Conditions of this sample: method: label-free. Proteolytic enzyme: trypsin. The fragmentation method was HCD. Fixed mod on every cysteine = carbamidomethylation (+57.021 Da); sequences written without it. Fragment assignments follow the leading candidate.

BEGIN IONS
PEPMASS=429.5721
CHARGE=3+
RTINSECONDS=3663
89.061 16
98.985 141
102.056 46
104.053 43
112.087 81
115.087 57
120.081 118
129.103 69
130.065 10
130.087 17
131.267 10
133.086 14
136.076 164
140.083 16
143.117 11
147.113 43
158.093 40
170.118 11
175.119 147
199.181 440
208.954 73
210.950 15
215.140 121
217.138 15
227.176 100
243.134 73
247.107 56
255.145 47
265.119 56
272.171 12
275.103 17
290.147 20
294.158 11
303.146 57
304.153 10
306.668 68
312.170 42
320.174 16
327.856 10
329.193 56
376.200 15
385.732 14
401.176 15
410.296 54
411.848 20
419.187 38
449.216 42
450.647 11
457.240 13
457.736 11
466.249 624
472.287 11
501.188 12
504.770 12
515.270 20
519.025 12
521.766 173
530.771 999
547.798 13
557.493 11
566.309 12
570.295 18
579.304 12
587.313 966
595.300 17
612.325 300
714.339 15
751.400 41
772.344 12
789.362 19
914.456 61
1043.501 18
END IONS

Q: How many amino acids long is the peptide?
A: 10 residues.

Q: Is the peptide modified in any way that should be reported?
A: No, none to report.

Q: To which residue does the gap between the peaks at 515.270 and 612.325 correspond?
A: They sit 97.055 apart, and that matches proline (P) (residue mass 97.053).

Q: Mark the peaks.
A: y1 (175.119) | y2 (272.171) | y3 (329.193) | y4 (515.270) | y5 (612.325) | y5(2+) (306.668) | y7(2+) (466.249) | y8(2+) (530.771) | y9(2+) (587.313) | b2 (227.176) | y1-NH3 (158.093) | y2-NH3 (255.145) | y3-NH3 (312.170) | y5-NH3 (595.300) | y6-NH3 (751.400) | y6-NH3(2+) (376.200) | y7-NH3 (914.456) | y7-NH3(2+) (457.736) | y8-NH3 (1043.501) | y8-H2O(2+) (521.766) | b9-H2O(2+) (547.798) | a2 (199.181) | internal-LE-CO (215.140) | internal-LE (243.134) | internal-YR (320.174) | internal-EYR (449.216) | immonium E (102.056) | immonium R-NH3 (112.087) | immonium Y (136.076)

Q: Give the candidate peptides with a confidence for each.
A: ILEYRPWGPR - firm, 99%

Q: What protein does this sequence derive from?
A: Histone-lysine N-methyltransferase 2B (KMT2B, Q9UMN6), residues 1780 to 1789.

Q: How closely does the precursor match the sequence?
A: The calculated m/z comes out at 429.5717, for an error of +1.0 ppm.

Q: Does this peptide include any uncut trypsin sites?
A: There are none.

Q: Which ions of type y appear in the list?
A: y1, y2, y3, y4, y5, y7, y8 and y9.